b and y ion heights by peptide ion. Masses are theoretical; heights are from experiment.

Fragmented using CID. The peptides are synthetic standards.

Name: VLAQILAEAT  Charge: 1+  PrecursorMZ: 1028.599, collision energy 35
525.340	3	b5
638.424	9	b6
709.461	14	b7
816.446	2	y8
838.503	50	b8
909.540	100	b9
929.530	1	y9

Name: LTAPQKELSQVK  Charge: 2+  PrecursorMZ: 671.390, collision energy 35
246.181	3	y2
441.258	1	b8^2
461.272	7	y4
480.280	1	y8^2
511.287	7	b5
528.806	100	y9^2
548.803	3	b10^2
564.325	59	y10^2
574.356	10	y5
598.338	3	b11^2
614.848	15	y11^2
639.382	4	b6
703.398	12	y6
768.425	4	b7
831.493	16	y7
881.509	6	b8
959.552	4	y8
968.541	3	b9
1056.605	31	y9
1096.600	7	b10
1127.642	7	y10
1195.668	9	b11

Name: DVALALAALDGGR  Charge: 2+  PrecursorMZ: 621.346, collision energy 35
175.119	1	y1
215.103	3	b2
232.140	6	y2
286.140	10	b3
289.162	29	y3
399.224	11	b4
404.189	94	y4
470.261	27	b5
514.298	6	y11^2
517.273	62	y5
583.345	42	b6
588.310	70	y6
654.382	58	b7
659.347	49	y7
725.419	64	b8
772.431	35	y8
838.503	100	b9
843.468	27	y9
953.530	28	b10
956.552	7	y10
1010.552	9	b11
1027.589	7	y11
1067.573	17	b12